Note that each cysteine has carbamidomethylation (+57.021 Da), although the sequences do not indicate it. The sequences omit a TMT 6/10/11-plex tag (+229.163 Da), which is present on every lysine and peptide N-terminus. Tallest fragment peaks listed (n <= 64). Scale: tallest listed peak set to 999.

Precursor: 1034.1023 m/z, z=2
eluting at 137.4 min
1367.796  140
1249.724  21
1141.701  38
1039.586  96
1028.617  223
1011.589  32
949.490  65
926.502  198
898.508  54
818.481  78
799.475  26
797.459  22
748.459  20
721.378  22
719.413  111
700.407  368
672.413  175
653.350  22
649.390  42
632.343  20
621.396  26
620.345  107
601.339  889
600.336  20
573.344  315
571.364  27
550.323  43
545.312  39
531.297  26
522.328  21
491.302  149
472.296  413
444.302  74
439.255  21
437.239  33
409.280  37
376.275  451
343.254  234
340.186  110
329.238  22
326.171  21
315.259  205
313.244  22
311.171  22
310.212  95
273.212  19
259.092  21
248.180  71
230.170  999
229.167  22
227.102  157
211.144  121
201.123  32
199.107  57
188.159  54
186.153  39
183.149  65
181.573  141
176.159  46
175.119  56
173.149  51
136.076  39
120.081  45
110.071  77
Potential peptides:
  IEEVPELPLVVEDK - confident, 99%
Elemental formula: C89[13C]8H161N17[15N]2O29
Bond coverage: 12 of 13
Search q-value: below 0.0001
From protein: Large ribosomal subunit protein uL4 (Rpl4, Q9D8E6)
Species: Mus musculus
Neutral mass: 2066.190 Da
Order not shown by the fragments: P8-L9
Peak identities: 376.275 y1+; 491.302 y2+; 620.345 y3+; 719.413 y4+; 818.481 y5+; 1028.617 y7+; 1141.701 y8+; 1367.796 y10+; 343.254 b1+; 472.296 b2+; 601.339 b3+; 700.407 b4+; 797.459 b5+; 926.502 b6+; 1039.586 b7+; 1249.724 b9+; 1011.589 y7-NH3+; 315.259 a1+; 444.302 a2+; 573.344 a3+; 672.413 a4+; 898.508 a6+; 183.149 int(LP-CO); 199.107 int(PE-CO); 211.144 int(LP); 227.102 int(PE); 259.092 int(EE); 310.212 int(PLV); 326.171 int(EVP); 340.186 int(PEL); 409.280 int(PLVV); 437.239 int(PELP); 439.255 int(VPEL); 550.323 int(PELPL); 649.390 int(PELPLV); 653.350 int(PLVVED); 230.170 tag ion

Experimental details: The specimen is from Mus musculus. enzyme=trypsin. Tandem mass spectra were obtained on Orbitrap Eclipse by means of HCD fragmentation.